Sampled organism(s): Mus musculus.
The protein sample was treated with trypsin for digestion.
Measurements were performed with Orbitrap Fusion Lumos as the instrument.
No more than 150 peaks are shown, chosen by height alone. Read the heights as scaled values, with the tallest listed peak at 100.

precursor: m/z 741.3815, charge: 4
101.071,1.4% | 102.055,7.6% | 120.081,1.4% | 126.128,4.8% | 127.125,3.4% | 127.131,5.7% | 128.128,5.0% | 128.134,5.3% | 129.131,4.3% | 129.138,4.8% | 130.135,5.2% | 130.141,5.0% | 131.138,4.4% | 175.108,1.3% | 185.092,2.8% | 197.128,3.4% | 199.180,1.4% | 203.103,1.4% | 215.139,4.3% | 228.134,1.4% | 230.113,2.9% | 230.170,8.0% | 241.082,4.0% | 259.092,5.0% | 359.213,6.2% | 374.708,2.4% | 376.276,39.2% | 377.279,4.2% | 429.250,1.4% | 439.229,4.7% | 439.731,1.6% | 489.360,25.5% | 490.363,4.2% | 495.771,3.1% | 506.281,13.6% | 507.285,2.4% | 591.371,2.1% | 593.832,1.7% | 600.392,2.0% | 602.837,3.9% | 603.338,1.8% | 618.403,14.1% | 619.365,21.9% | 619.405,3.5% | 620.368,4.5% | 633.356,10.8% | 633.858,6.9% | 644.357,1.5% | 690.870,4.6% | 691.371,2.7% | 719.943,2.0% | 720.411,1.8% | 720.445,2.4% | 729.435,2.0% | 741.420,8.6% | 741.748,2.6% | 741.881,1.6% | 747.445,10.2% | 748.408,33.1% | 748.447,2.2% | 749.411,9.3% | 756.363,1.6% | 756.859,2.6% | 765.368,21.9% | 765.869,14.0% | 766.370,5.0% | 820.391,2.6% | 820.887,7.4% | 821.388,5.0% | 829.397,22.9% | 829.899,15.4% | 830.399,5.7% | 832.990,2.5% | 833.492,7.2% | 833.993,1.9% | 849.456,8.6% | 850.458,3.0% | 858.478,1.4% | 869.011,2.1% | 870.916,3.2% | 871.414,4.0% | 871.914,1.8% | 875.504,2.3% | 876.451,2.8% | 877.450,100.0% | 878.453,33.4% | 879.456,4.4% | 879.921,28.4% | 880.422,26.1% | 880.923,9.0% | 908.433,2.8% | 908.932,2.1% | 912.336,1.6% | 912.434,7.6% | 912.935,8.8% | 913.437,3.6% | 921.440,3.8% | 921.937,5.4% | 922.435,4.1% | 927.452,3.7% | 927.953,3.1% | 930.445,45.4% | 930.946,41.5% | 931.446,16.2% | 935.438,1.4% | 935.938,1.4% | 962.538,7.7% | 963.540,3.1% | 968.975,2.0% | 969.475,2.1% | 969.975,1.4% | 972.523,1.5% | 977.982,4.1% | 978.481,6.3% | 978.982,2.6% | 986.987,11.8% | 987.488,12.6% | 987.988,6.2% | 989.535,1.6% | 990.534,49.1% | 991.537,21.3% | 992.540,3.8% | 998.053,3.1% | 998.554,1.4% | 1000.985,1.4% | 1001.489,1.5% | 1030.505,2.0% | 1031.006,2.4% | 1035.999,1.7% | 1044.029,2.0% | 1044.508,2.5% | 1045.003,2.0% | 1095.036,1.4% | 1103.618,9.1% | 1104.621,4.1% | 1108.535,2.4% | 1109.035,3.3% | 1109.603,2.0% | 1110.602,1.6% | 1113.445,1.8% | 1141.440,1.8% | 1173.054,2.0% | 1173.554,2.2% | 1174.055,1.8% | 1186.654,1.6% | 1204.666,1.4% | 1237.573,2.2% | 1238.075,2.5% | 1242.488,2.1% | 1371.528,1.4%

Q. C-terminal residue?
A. Lysine (K)

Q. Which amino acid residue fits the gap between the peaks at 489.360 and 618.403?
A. The gap amounts to 129.043; the matching residue is glutamate (E) at residue mass 129.043.

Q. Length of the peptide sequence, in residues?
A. 20 residues long.

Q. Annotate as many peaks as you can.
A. y1 +K[TMT6plex] = 376.276, y2 +I = 489.360, y3 +E = 618.403, y4 +E = 747.445, y5 +Q = 875.504, y6 +S = 962.538, y7 +F = 1109.603, y8++ +R = 633.356, y9++ +D = 690.870, y10++ +C[Methylthio] = 765.368, y11++ +Q = 829.397, y12++ +T = 879.921, y13++ +T = 930.445, y14++ +L = 986.987, b1 +[TMT6plex]-Q[Deamidated] = 359.213, b2 +F = 506.281, b3 +L = 619.365, b4 +E = 748.408, b5 +E = 877.450, b6 +L = 990.534, b7 +L = 1103.618, b8 +T = 1204.666, b13++ = 927.452, b14++ +F = 1000.985, b15++ +S = 1044.508, b16++ +Q = 1108.535, b17++ +E = 1173.054, b18++ +E = 1237.573, y3-H2O = 600.392, y4-H2O = 729.435, y5-NH3 = 858.478, y5-H2O++ = 429.250, y10-H2O++ = 756.363, y10-NH3++ = 756.859, y11-H2O++ = 820.391, y11-NH3++ = 820.887, y12-H2O++ = 870.916, y12-NH3++ = 871.414, y13-H2O++ = 921.440, y13-NH3++ = 921.937, y14-H2O++ = 977.982, y14-NH3++ = 978.481, b6-H2O = 972.523, b8-H2O = 1186.654, a3 = 591.371, a4 = 720.411, a5 = 849.456, int. TT-CO = 175.108, int. TT-H2O = 185.092, int. LT-H2O = 197.128, int. TT = 203.103, int. LT = 215.139, int. TQ = 230.113, int. EE-H2O = 241.082, int. EE = 259.092, immonium Q = 101.071, immonium E = 102.055, immonium F = 120.081, tag ion = 230.170, tag reporter = 126.128, tag reporter = 127.125, tag reporter = 127.131, tag reporter = 128.128, tag reporter = 128.134, tag reporter = 129.131, tag reporter = 129.138, tag reporter = 130.135, tag reporter = 130.141, tag reporter = 131.138, y1 isotope = 377.279, y2 isotope = 490.363, b2 isotope = 507.285, y3 isotope = 619.405, b3 isotope = 620.368, y8++ isotope = 633.858, y9++ isotope = 691.371, y4 isotope = 748.447, b4 isotope = 749.411, y10++ isotope = 765.869, y10++ 2nd isotope = 766.370, y11-NH3++ isotope = 821.388, y11++ isotope = 829.899, y11++ 2nd isotope = 830.399, a5 isotope = 850.458, y12-NH3++ isotope = 871.914, b5 isotope = 878.453, b5 2nd isotope = 879.456, y12++ isotope = 880.422, y12++ 2nd isotope = 880.923, y13-NH3++ isotope = 922.435, b13++ isotope = 927.953, y13++ isotope = 930.946, y13++ 2nd isotope = 931.446, y6 isotope = 963.540, y14-NH3++ isotope = 978.982, y14++ isotope = 987.488, y14++ 2nd isotope = 987.988, b6 isotope = 991.537, b6 2nd isotope = 992.540, b14++ isotope = 1001.489, b15++ isotope = 1045.003, b7 isotope = 1104.621, b16++ isotope = 1109.035, y7 isotope = 1110.602, b17++ isotope = 1173.554, b17++ 2nd isotope = 1174.055, b18++ isotope = 1238.075

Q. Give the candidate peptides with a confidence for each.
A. [TMT6plex]-Q[Deamidated]FLEELLTTQC[Methylthio]DRFSQEEIK[TMT6plex], confident

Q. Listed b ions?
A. b1, b2, b3, b4, b5, b6, b7, b8, b13, b14, b15, b16, b17 and b18.

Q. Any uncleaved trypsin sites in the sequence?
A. Missed sites: 1, after R13.

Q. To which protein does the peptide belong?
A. Myosin regulatory light chain 11 (Myl11, P97457), residues 118 to 137; it is shared, with other genes numbering 1.

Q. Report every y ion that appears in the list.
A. y1, y2, y3, y4, y5, y6, y7, y8, y9, y10, y11, y12, y13 and y14.